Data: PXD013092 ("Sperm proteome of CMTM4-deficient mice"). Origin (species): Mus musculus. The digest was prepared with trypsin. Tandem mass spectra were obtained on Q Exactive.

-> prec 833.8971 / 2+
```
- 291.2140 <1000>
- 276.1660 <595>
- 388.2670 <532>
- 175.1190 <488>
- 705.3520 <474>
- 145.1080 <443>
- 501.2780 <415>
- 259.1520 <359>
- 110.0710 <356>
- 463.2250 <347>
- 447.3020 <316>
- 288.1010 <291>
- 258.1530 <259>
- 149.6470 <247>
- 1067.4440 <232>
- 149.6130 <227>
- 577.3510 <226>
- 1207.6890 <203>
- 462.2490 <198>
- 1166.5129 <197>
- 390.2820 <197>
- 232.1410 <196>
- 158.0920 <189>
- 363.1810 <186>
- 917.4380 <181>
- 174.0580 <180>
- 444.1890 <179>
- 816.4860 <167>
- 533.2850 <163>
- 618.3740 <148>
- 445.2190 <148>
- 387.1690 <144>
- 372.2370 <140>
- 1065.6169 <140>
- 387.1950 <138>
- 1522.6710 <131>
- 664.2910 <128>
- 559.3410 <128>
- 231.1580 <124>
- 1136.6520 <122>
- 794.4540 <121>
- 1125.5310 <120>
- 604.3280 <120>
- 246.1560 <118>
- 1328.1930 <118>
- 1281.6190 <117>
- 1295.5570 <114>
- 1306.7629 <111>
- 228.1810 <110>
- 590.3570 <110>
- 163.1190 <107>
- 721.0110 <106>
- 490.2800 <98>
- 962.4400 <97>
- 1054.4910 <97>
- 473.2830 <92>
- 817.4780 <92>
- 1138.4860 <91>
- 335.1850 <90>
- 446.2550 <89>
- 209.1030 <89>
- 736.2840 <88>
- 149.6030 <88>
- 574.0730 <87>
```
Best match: [+144.1021]-NLEVSC[+57.0215]DLESGGSR (0.99)
PTMs: an iTRAQ 4-plex tag on the N-terminus and carbamidomethylation on C6 | Monoisotopic mass: 1665.7750 Da | Share of listed intensity explained: 30% | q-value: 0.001 | Measured neutral mass: 1665.780 Da | Residues the ladder does not order: S5-D7, L8-E9, S10-S13
Matched peaks:
- 175.1190: y1
- 463.2250: y5
- 705.3520: y7
- 1067.4440: y10
- 1166.5129: y11
- 1295.5570: y12
- 259.1520: b1
- 372.2370: b2
- 501.2780: b3
- 962.4400: b7
- 158.0920: y1-NH3
- 445.2190: y5-H2O
- 231.1580: a1
- 473.2830: a3
- 145.1080: intact tag